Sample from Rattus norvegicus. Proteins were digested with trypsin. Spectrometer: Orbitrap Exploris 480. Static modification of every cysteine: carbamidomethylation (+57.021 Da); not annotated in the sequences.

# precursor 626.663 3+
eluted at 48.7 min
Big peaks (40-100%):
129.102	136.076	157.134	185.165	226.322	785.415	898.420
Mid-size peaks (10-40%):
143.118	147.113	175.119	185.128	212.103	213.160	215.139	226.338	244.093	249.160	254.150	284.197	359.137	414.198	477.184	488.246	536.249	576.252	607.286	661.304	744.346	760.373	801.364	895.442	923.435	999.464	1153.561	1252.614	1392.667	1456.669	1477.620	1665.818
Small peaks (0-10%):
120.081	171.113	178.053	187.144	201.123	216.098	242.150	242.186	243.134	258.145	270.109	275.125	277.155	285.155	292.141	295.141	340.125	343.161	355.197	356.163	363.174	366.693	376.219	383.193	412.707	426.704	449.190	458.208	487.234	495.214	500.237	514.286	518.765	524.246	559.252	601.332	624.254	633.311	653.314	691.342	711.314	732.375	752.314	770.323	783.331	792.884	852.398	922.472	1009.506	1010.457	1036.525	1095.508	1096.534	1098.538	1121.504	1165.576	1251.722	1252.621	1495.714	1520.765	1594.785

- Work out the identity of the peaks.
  {"y1": 175.119, "y4": 488.246, "y5": 601.332, "y7": 785.415, "y8": 922.472, "y9": 1009.506, "y10": 1096.534, "y11": 1153.561, "y12": 1252.621, "y13^2": 691.342, "y14": 1495.714, "y15": 1594.785, "y16": 1665.818, "b2": 213.160, "b3": 284.197, "a2": 185.165, "AVN internal": 285.155, "VNE internal": 343.161, "AVNE internal": 414.198}

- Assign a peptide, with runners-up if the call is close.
  VIAVNEVGSSHPSLPSER
Match confidence: 99%

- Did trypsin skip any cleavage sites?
  Missed sites: 0.

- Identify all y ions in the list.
  y1, y4, y5, y7, y8, y9, y10, y11, y12, y13, y14, y15 and y16.

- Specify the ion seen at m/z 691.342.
  m/z 691.342, ion y13^2, the last 13 residues (EVGSSHPSLPSER), charge 2+.

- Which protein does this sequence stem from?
  Neurofascin (Nfasc, P97685), residues 702 to 719.